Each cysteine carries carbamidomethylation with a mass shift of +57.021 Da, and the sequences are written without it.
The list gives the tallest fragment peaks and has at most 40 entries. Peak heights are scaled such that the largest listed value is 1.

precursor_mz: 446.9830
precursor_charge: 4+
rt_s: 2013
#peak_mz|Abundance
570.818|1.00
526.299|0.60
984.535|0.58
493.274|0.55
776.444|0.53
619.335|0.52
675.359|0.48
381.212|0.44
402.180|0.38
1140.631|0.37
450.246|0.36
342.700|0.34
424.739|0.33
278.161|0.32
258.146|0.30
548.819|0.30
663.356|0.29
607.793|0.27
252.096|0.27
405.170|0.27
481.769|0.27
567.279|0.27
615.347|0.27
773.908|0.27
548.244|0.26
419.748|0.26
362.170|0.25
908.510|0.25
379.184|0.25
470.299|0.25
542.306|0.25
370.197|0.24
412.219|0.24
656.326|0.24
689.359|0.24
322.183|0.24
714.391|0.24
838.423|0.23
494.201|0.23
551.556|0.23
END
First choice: M(ox)TGLEPGVHAIHIHEK
Match probability: 0.90
Other candidates: none close
Chemical formula: C78H125N23O23S; Precursor error: -0.6 ppm; Cleavages seen: 7 of 15; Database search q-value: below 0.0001; Measured neutral mass: 1783.903 Da
Labelled peaks: 258.146: y2-18, 526.299: y4, 542.306: y9^2, 548.244: b5, 570.818: y10^2, 619.335: y11^2, 663.356: y5, 675.359: y12-17^2, 776.444: y6, 984.535: y8, 1140.631: y10

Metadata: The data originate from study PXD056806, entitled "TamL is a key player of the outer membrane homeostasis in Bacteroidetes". Organism of origin: Flavobacterium johnsoniae. Sample details: medium: CYE medium. Enzymatic digestion was performed using trypsin. MS used: timsTOF Pro.